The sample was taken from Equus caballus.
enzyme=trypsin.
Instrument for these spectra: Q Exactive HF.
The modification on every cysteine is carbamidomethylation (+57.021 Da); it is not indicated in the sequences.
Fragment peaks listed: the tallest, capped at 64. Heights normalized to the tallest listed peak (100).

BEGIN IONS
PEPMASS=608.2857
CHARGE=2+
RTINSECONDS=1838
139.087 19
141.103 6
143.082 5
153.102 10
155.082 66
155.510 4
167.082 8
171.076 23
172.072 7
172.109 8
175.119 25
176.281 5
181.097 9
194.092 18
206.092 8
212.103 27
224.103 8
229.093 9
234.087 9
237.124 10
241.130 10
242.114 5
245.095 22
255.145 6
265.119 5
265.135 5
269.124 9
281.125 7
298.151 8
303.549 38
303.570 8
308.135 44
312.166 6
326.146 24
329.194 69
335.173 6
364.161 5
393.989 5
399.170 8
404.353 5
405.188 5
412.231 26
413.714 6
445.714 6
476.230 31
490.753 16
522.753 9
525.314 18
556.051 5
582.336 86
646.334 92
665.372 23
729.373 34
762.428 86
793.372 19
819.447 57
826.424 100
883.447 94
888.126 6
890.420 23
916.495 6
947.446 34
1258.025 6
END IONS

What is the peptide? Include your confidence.
GGGPGPM[Oxidation]GLM[Oxidation]GPR [99%]

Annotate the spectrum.
m/z 826.42: y8-CH4SO
m/z 883.45: y9-CH4SO
m/z 646.33: y6
m/z 582.34: y6-CH4SO
m/z 329.19: y3
m/z 308.14: b5-H2O
m/z 729.37: y7-CH4SO
m/z 947.45: y9
m/z 476.23: y4
m/z 212.10: internal-GGP
m/z 412.23: y4-CH4SO
m/z 175.12: y1
m/z 326.15: b5
m/z 890.42: y8
m/z 793.37: y7
m/z 525.31: y5-CH4SO
m/z 490.75: y10-CH4SO++
m/z 241.13: a4
m/z 269.12: b4
m/z 522.75: y10++
m/z 399.17: internal-PGPM[Oxidation]
m/z 298.15: a5
m/z 172.07: b3
m/z 445.71: y8++
m/z 413.71: y8-CH4SO++
m/z 255.15: y2-NH3
m/z 312.17: y3-NH3
m/z 405.19: b6-H2O

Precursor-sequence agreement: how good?
m/z (calc) = 608.2841; error = +2.7 ppm.

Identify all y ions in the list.
y1, y3, y4, y6, y7, y8, y9 and y10.